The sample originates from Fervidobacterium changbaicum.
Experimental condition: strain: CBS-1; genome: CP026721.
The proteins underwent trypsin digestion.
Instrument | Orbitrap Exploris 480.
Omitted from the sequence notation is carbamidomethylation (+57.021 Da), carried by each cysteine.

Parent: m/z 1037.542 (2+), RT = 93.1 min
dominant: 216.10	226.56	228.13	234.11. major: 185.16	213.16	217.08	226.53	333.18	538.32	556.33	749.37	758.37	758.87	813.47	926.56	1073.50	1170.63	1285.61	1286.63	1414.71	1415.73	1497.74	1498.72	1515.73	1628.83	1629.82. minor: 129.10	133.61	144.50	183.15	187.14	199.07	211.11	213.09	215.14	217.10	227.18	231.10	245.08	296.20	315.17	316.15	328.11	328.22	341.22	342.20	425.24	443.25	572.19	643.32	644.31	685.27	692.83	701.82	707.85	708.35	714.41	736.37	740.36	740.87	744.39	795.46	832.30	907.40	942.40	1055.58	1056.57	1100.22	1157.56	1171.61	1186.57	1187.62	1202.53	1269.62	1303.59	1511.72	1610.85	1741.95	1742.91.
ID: IVETLKELEDDETLIVQS
Certainty: 99%
Formula: C90H152N20O35 | Calculated monoisotopic mass: 2073.0729 Da | Share of listed intensity explained: 64% | Bonds covered: 14 of 17 | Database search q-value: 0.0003 | From protein: Urocanate hydratase (hutU, A0ABX5QSJ1) | Location: 61-78 | Species: Fervidobacterium changbaicum | Observed mass: 2073.069 Da | Residues whose order the peaks leave open: I1-V2, K6-E7, Q17-S18
Labelled peaks: 185.16 [a2], 187.14 [TL-CO internal], 213.09 [ET-H2O internal], 213.16 [b2], 215.14 [TL internal], 216.10 [y2-H2O], 217.08 [y2-NH3], 217.10 [y2-H2O iso1], 227.18 [LI internal], 228.13 [VQ internal], 231.10 [ET internal], 234.11 [y2], 245.08 [ED internal], 315.17 [y3-H2O], 316.15 [y3-NH3], 328.22 [TLI internal], 333.18 [y3], 341.22 [IVQ internal], 342.20 [b3], 425.24 [b4-H2O], 443.25 [b4], 538.32 [b5-H2O], 556.33 [b5], 643.32 [b11 2+], 707.85 [b12 2+], 708.35 [b12 2+ iso1], 749.37 [b13-H2O 2+], 758.37 [b13 2+], 758.87 [b13 2+ iso1], 795.46 [b7-H2O], 813.47 [b7], 926.56 [b8], 1055.58 [b9], 1170.63 [b10], 1414.71 [b12], 1497.74 [b13-H2O], 1498.72 [b13-NH3], 1515.73 [b13], 1610.85 [b14-H2O], 1628.83 [b14]